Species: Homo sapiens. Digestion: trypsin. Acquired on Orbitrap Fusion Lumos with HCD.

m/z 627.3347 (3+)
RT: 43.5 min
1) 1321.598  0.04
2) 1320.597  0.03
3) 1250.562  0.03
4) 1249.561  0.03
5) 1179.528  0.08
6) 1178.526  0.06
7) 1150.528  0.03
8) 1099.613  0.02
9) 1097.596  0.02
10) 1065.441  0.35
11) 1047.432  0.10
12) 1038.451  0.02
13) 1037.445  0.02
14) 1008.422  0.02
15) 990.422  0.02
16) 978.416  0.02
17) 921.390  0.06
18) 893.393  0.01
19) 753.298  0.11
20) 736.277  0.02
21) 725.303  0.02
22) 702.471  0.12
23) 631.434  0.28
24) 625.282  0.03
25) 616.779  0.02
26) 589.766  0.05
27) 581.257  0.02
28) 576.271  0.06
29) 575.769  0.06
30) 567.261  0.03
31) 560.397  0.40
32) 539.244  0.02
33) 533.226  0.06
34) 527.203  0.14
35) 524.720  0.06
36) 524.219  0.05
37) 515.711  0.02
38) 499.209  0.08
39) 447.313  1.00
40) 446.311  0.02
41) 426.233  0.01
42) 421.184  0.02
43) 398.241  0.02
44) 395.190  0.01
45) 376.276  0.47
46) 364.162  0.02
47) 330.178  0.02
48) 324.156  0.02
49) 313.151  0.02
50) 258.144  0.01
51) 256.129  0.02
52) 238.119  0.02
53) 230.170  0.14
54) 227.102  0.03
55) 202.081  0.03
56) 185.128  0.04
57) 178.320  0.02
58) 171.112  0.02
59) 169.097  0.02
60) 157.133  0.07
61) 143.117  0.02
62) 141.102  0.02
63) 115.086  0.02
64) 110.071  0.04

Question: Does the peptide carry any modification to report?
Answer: Yes. Present: a TMT 6/10/11-plex tag on K17.

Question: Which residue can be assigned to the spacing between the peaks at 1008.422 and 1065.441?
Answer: That is a gap of 57.019, so it matches glycine (G) (residue mass 57.021).

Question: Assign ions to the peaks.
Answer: 447.313: y2, 376.276: y1, 560.397: y3, 1065.441: b11, 631.434: y4, 230.170: cleaved tag, 527.203: b5, 702.471: y5, 753.298: b7, 1047.432: b11-H2O, 499.209: a5, 1179.528: b12 M+1, 157.133: LA-CO internal, 533.226: b11++, 921.390: b9, 1178.526: b12, 524.720: b11-H2O++ M+1, 524.219: b11-H2O++, 589.766: b12++, 110.071: H immonium, 1321.598: b14 M+1, 185.128: LA internal, 1250.562: b13 M+1, 227.102: PE internal, 1249.561: b13, 202.081: b2, 1320.597: b14, 625.282: b13++, 1150.528: a12, 143.117: GL-CO internal, 324.156: PEP internal, 169.097: PA internal, 1038.451: a11 M+1, 1008.422: b10, 1037.445: a11, 539.244: PEPASG internal, 313.151: PASG internal, 141.102: PA-CO internal, 725.303: a7, 171.112: GL internal, 256.129: PAS internal, 736.277: b7-NH3, 421.184: GHPE internal, 238.119: PAS-H2O internal, 581.257: b12-NH3++, 364.162: HPE internal, 258.144: SGL internal, 426.233: PASGL internal, 395.190: PEPA internal, 893.393: a9

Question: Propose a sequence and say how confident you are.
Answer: SNMGHPEPASGLAALAK[TMT6plex]
Certainty: very high